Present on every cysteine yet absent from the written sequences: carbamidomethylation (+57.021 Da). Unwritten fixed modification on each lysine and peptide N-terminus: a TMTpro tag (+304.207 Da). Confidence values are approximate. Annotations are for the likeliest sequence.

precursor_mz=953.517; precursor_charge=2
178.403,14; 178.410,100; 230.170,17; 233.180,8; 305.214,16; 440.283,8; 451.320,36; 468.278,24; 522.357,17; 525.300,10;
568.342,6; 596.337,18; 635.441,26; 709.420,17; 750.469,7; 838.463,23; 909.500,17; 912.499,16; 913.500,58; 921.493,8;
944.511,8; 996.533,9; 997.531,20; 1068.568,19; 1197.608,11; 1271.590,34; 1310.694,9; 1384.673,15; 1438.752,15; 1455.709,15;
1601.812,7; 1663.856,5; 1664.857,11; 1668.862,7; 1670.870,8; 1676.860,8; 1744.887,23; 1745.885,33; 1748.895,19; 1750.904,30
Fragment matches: 305.214 -> intact tag, 440.283 -> a1, 451.320 -> y1, 468.278 -> b1, 522.357 -> y2, 525.300 -> b2, 568.342 -> a3, 596.337 -> b3, 635.441 -> y3, 709.420 -> b4, 750.469 -> y4, 838.463 -> b5, 909.500 -> b6, 944.511 -> p-H2O 2+, 996.533 -> b7, 997.531 -> y6, 1068.568 -> y7, 1197.608 -> y8, 1271.590 -> b9, 1310.694 -> y9, 1384.673 -> b10, 1438.752 -> y11, 1455.709 -> b11
What it could be: {"YGALEASCDLAK": 0.99}
Modified residues: only the fixed ones
Intensity explained: 51%
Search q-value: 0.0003
From protein: Ribonucleoside-diphosphate reductase large subunit (RRM1, P23921)
Location: 537-548
Precursor neutral mass: 1905.019 Da
Peptide ends: one end was not made by the enzyme
Residues the ladder does not order: none

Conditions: Species of origin: Homo sapiens. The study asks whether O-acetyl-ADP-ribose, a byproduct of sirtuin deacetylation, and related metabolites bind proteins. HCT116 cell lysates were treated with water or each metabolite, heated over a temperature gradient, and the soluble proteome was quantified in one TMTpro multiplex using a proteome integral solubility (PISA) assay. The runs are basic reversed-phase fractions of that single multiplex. Digested with trypsin. Setup: Orbitrap Fusion Lumos, HCD.